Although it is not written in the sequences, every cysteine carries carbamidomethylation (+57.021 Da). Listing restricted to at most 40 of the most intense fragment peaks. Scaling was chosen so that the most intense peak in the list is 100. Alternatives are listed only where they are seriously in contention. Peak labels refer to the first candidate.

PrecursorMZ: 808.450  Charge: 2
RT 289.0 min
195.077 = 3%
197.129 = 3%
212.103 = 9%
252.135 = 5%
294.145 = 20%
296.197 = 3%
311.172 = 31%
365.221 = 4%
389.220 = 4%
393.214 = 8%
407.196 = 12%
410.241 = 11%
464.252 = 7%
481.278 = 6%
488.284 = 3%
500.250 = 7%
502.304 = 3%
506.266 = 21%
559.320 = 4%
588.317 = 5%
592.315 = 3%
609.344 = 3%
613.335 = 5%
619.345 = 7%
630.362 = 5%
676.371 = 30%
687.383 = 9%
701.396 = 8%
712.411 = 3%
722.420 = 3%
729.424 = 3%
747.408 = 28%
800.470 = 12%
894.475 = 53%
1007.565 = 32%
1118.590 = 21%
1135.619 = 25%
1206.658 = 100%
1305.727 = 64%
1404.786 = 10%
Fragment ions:
| m/z | ion |
|---|---|
| 407.196 | y3 |
| 506.266 | y4 |
| 619.345 | y5 |
| 676.371 | y6 |
| 747.408 | y7 |
| 894.475 | y8 |
| 1007.565 | y9 |
| 1135.619 | y10 |
| 1206.658 | y11 |
| 1305.727 | y12 |
| 1404.786 | y13 |
| 212.103 | b2 |
| 311.172 | b3 |
| 410.241 | b4 |
| 481.278 | b5 |
| 722.420 | b7 |
| 1118.590 | y10-NH3 |
| 195.077 | b2-NH3 |
| 294.145 | b3-NH3 |
| 393.214 | b4-NH3 |
| 464.252 | b5-NH3 |
| 592.315 | b6-NH3 |
| 197.129 | int(PV) |
| 296.197 | int(PVV) |
| 389.220 | int(QLF) |
Putative peptide: NPVVAQLFAGIVMEK (firm)
Molecular formula: C74H122N18O20S
Theoretical neutral mass: 1614.8803 Da
Cleavages seen: 11 of 14
From protein: Myosin-A (O00934)
Protein positions: 620-634
Precursor neutral mass: 1614.885 Da

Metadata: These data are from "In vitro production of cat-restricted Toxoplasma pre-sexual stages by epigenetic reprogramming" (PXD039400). The study covers Homo sapiens and Toxoplasma gondii RH. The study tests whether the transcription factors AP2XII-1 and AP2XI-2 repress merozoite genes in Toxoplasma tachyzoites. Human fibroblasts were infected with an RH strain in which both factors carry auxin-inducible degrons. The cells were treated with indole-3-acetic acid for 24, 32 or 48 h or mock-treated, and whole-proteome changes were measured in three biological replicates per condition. Sample details: strain: RH AP2XII-1 mAID / AP2XI-2 mAID; material: infected human foreskin fibroblast cells; genotype: AP2XII-1 and AP2XI-2 conditional double knockdown (auxin-inducible degron); treatment: indole-3-acetic acid (AP2 depletion); time: 48 h; medium: DMEM with 10% fetal bovine serum. The protease used was trypsin. The instrument in this experiment was Q Exactive HF.